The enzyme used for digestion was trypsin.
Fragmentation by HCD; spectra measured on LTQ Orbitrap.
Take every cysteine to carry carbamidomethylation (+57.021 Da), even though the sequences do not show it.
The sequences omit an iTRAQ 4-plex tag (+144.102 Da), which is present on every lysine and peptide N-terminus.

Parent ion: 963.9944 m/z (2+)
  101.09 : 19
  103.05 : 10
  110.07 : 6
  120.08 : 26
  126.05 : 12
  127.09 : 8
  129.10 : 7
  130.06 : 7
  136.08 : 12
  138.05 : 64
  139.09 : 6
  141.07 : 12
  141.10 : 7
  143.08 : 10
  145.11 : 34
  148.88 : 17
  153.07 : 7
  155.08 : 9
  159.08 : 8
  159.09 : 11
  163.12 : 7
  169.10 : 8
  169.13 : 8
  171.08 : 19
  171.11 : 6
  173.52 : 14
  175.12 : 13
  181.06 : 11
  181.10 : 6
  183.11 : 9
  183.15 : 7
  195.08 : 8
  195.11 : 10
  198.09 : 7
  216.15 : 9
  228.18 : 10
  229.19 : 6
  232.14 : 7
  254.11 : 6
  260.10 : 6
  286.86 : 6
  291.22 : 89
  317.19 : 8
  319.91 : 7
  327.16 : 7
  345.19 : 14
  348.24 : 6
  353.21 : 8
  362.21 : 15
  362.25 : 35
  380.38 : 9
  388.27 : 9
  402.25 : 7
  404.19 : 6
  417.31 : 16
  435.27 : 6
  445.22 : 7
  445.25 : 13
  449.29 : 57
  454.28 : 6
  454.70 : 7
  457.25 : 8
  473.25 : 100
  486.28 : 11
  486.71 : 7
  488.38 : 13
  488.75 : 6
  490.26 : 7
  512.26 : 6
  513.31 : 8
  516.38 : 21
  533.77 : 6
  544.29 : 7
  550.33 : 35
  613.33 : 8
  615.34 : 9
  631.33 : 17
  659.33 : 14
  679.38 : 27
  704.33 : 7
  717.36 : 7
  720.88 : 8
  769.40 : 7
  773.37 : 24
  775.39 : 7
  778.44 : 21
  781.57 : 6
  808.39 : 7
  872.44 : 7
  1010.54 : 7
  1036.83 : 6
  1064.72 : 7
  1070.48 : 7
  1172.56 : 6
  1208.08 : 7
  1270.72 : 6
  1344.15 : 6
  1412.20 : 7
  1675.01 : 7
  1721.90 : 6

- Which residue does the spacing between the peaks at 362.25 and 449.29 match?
  For a gap of 87.04, the match is serine (S), with residue mass 87.03.

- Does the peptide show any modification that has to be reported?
  None to report.

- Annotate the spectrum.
  136.08 -> Imm-Y; 145.11 -> cleaved tag; 159.09 -> Imm-W; 216.15 -> b1; 291.22 -> y1; 317.19 -> a2; 345.19 -> b2; 362.25 -> y2; 445.25 -> a3; 449.29 -> y3; 473.25 -> b3; 550.33 -> y4; 631.33 -> a4; 659.33 -> b4; 679.38 -> y5; 773.37 -> b5; 778.44 -> y6; 872.44 -> b6

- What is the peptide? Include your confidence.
  AEQWNVNYVETSAK
Probability: 99%

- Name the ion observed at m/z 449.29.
  What appears at m/z 449.29 is y3, namely the last 3 residues (SAK), charge 1+.

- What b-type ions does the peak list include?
  b1, b2, b3, b4, b5 and b6.